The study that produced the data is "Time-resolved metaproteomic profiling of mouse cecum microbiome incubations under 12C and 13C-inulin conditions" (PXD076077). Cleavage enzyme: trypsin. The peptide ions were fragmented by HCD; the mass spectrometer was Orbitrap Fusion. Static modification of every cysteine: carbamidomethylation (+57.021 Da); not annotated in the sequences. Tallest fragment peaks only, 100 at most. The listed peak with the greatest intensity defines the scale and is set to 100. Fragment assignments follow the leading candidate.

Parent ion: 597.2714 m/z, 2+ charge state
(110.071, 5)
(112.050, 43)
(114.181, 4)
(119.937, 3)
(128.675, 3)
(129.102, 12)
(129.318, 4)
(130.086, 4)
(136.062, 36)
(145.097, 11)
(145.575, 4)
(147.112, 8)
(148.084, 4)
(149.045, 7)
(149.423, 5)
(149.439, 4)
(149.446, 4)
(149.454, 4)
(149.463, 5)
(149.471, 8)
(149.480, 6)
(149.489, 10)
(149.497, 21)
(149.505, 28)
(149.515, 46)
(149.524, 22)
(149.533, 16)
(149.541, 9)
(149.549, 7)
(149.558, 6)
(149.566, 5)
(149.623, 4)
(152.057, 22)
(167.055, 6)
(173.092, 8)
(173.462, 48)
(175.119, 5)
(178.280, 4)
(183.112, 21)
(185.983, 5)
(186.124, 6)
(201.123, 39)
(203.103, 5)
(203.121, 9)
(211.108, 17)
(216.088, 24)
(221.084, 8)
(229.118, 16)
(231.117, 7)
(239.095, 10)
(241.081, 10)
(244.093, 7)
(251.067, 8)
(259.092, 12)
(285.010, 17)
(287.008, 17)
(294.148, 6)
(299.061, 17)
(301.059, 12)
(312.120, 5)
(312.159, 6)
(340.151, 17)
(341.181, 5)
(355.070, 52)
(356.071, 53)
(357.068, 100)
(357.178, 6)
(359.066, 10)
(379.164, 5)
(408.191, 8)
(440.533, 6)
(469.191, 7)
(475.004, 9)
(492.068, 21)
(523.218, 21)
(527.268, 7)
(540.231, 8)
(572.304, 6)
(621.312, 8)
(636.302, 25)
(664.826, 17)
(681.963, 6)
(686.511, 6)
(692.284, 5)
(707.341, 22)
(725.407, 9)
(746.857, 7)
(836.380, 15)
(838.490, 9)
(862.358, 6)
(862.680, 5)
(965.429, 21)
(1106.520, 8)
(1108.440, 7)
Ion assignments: 147.112 = y1; 294.148 = y2; 408.191 = y3; 523.218 = y4; 636.302 = y5; 707.341 = y6; 836.380 = y7; 965.429 = y8; 229.118 = b2; 129.102 = y1-H2O; 130.086 = y1-NH3; 572.304 = y5-CH4SO; 211.108 = b2-H2O; 340.151 = b3-H2O; 469.191 = b4-H2O; 540.231 = b5-H2O; 201.123 = a2
Best candidate: EVEEAIDNM[Oxidation]K [0.99]
Modified residues: oxidation on M9
Formula: C48H80N12O21S
Theoretical neutral mass: 1192.5282 Da
Precursor mass error: +0.1 ppm
Explained intensity: 20%
Cleavages seen: 8 of 9
Observed mass: 1192.528 Da